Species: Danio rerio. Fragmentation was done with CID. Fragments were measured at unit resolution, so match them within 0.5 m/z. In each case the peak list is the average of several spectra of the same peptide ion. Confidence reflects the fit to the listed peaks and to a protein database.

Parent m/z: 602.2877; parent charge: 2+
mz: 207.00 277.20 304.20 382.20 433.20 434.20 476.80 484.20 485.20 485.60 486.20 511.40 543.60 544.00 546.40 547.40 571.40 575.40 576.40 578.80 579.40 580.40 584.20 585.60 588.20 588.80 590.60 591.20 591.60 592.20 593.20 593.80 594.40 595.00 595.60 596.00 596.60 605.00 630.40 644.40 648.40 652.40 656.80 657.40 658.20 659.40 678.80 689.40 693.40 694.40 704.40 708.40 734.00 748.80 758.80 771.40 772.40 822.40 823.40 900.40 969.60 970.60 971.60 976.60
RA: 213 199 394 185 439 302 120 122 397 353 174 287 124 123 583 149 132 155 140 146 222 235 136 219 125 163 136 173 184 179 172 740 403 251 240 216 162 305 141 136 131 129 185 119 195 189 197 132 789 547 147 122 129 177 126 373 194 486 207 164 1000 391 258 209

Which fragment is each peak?
969.60 = y7, 693.40 = y5, 546.40 = y4, 822.40 = y6, 433.20 = y3, 485.20 = y7²⁺, 304.20 = y2, 970.60 = y7 M+1, 771.40 = b6, 511.40 = b4, 823.40 = y6 M+1, 772.40 = b6 M+1, 382.20 = b3, 900.40 = b7, 547.40 = y4 M+1

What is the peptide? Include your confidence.
* AYFEFIEER [confident]